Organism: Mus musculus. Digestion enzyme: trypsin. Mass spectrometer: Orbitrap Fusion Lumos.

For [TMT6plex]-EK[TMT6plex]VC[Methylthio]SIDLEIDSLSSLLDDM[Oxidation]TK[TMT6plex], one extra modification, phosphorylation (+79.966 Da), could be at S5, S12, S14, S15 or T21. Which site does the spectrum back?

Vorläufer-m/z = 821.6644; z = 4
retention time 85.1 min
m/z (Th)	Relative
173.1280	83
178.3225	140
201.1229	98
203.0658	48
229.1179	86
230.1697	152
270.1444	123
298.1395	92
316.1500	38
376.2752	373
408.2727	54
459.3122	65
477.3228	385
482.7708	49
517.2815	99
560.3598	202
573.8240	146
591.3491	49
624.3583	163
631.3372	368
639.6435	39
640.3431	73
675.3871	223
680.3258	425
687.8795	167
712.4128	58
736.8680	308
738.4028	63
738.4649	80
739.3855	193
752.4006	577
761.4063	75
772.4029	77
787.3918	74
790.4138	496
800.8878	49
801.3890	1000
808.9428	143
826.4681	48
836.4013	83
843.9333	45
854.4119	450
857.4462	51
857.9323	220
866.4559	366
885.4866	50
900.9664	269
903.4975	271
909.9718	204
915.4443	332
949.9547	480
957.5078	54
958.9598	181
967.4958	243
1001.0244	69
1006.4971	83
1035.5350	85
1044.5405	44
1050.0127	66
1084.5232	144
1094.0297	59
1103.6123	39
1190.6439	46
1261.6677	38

Answer: S5 ([TMT6plex]-EK[TMT6plex]VC[Methylthio]S[Phospho]IDLEIDSLSSLLDDM[Oxidation]TK[TMT6plex]). The signal assigned to b7(2+) at 680.3258, b9(2+) at 801.3890 and b11(2+) at 915.4443 is compatible with S5 and not with S12. What is seen for b7(2+) at 680.3258, b9(2+) at 801.3890 and b11(2+) at 915.4443 fits S5 and does not fit S14. Agreement with b7(2+) at 680.3258, b9(2+) at 801.3890 and b11(2+) at 915.4443 is found for S5 but not for S15.

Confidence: very strong, 98%
Annotation:
173.1280  internal SL-CO
201.1229  internal SL
203.0658  internal DS
229.1179  internal ID
230.1697  cleaved tag
298.1395  internal IDS-H2O
316.1500  internal IDS
376.2752  y1
408.2727  b3(2+)
459.3122  y2-H2O
477.3228  y2
482.7708  b4(2+)
517.2815  b5-H3PO4(2+)
560.3598  y3-CH4SO
573.8240  b6-H3PO4(2+)
624.3583  y3
631.3372  b7-H3PO4(2+)
675.3871  y4-CH4SO
680.3258  b7(2+)
687.8795  b8-H3PO4(2+)
736.8680  b8(2+)
739.3855  y4
752.4006  b9-H3PO4(2+)
790.4138  y5-CH4SO
801.3890  b9(2+)
808.9428  b10-H3PO4(2+)
836.4013  y5-H2O
854.4119  y5
857.9323  b10(2+)
866.4559  b11-H3PO4(2+)
903.4975  y6-CH4SO
909.9718  b12-H3PO4(2+)
915.4443  b11(2+)
949.9547  b12-H2O(2+)
958.9598  b12(2+)
967.4958  y6
1006.4971  b13-H2O(2+)
1050.0127  b14-H2O(2+)
1094.0297  b15-NH3(2+)
1103.6123  y8-CH4SO
1190.6439  y9-CH4SO
1261.6677  b7-H3PO4